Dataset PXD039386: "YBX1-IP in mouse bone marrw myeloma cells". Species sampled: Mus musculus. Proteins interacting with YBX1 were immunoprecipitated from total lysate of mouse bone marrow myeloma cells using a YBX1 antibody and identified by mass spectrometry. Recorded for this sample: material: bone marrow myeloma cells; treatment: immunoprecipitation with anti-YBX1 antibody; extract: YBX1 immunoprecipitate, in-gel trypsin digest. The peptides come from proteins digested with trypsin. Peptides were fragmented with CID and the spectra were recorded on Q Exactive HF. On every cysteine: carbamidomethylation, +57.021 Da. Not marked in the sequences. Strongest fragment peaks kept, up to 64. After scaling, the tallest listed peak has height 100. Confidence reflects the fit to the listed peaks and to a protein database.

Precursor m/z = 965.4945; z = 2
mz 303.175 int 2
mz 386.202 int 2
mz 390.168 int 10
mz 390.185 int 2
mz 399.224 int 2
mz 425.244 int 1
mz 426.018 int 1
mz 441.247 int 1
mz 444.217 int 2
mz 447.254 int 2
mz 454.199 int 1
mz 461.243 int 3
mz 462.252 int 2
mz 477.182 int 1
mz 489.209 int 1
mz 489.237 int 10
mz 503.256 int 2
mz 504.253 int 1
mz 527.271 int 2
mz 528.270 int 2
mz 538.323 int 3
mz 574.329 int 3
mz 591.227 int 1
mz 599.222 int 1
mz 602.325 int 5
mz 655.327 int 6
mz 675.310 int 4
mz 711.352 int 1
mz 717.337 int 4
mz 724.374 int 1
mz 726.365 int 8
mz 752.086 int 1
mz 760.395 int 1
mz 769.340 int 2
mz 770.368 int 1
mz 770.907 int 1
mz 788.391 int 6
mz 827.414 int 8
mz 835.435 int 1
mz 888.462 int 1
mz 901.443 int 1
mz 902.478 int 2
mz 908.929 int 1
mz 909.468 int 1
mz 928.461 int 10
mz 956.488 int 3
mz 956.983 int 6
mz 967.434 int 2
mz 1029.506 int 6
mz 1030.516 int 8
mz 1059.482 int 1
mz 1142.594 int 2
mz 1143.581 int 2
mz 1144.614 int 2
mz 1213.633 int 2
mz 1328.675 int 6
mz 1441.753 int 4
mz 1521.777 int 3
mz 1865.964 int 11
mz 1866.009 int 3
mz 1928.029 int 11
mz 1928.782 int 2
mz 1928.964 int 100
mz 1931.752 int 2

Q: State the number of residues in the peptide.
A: Residues: 17.

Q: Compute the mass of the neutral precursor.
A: That works out to 1928.974 Da: (m/z − 1.00728) × 2.

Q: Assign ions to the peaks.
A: 303.175 is y2, 390.168 is b3, 399.224 is internal VIDA, 461.243 is a4, 489.237 is b4, 527.271 is y4, 538.323 is b5-CH4SO, 574.329 is a5, 602.325 is b5, 655.327 is y5, 717.337 is b6, 726.365 is y6, 760.395 is a7, 770.368 is b7-H2O, 770.907 is y14++, 788.391 is b7, 827.414 is y7, 835.435 is y15++, 908.929 is y16++, 928.461 is y8, 956.488 is precursor-H2O++, 956.983 is precursor-NH3++, 1029.506 is y9, 1030.516 is y9 isotope, 1142.594 is y10, 1213.633 is y11, 1328.675 is y12, 1441.753 is y13

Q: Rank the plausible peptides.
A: {"IM[Oxidation]EVIDAITTTAQSHQR": "99%"}

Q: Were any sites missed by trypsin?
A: Count: 0.

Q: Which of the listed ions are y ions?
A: y2, y4, y5, y6, y7, y8, y9, y10, y11, y12, y13, y14, y15 and y16.

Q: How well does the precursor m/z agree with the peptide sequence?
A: The error is +6.1 ppm relative to the theoretical m/z of 965.4886.